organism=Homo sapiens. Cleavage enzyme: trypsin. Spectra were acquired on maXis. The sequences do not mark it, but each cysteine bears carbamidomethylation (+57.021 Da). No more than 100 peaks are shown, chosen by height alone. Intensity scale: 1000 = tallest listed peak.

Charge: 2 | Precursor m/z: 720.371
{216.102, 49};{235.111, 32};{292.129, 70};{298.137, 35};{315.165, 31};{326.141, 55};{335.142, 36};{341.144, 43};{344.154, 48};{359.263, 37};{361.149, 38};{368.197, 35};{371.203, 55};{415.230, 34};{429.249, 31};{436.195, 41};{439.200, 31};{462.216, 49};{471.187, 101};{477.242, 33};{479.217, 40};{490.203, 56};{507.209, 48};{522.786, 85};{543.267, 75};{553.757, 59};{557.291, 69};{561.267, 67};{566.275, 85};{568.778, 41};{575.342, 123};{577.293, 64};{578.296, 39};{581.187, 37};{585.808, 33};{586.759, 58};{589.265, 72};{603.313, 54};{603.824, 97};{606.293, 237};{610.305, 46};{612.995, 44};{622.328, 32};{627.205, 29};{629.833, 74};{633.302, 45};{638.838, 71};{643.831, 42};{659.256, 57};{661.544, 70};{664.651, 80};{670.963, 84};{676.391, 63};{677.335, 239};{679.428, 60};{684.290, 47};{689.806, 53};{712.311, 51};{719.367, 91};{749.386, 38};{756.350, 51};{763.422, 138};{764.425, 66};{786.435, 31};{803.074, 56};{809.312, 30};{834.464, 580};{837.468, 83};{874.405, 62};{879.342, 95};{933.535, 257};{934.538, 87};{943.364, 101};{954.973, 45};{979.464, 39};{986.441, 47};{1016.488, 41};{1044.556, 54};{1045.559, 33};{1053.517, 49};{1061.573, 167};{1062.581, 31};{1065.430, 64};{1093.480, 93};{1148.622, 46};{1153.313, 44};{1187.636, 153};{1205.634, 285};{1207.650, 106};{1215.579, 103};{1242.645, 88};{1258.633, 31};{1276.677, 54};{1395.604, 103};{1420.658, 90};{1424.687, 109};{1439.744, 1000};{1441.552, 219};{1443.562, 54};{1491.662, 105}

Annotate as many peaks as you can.
  359.263 y3
  575.342 y5
  676.391 y6
  763.422 y7
  834.464 y8
  933.535 y9
  1061.573 y10
  1148.622 y11
  1205.634 y12
  603.313 y12++
  1276.677 y13
  638.838 y13++
  235.111 b2
  292.129 b3
  606.293 b6
  677.335 b7
  1044.556 y10-NH3
  522.786 y10-NH3++
  1187.636 y12-H2O
  629.833 y13-H2O++
  361.149 b4-H2O
  490.203 b5-NH3
  589.265 b6-NH3
  578.296 a6
  1439.744 p
  315.165 int(SQV)
  764.425 y7 isotope
  934.538 y9 isotope
  1045.559 y10-NH3 isotope
  1062.581 y10 isotope

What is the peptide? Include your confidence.
YAGSQVASTSEVLK
Confidence in the match: firm
Other possibilities: none

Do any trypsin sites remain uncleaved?
The peptide contains none.

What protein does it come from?
von Willebrand factor (VWF, P04275), residues 1349 to 1362.

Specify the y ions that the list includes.
y3, y5, y6, y7, y8, y9, y10, y11, y12 and y13.